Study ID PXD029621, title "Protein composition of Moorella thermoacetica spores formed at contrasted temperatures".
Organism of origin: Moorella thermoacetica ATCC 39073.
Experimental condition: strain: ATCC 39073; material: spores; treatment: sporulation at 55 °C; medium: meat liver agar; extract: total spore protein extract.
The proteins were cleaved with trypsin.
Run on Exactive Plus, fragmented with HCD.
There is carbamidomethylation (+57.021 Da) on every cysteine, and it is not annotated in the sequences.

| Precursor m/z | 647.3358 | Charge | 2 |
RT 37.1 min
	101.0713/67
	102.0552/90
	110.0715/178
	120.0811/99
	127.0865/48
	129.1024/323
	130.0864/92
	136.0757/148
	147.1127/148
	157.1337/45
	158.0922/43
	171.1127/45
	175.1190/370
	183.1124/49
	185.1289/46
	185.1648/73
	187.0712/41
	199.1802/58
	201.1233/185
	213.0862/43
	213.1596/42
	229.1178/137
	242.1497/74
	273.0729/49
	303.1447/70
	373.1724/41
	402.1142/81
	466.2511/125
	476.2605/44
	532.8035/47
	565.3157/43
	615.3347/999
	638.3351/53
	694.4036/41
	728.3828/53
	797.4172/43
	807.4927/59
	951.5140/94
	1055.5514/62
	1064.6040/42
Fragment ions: 175.1190 (y1 +R) | 158.0922 (y1-NH3) | 797.4172 (y7-CH4SO) | 303.1447 (b2-NH3) | 1055.5514 (b9-CH4SO) | 615.3347 (precursor-CH4SO++) | 638.3351 (precursor-H2O++) | 102.0552 (imm E) | 136.0757 (imm Y)
Candidate sequences:
1. YRLPM[+15.9949]EVVDR (60%)
Precursor neutral mass: 1292.657 Da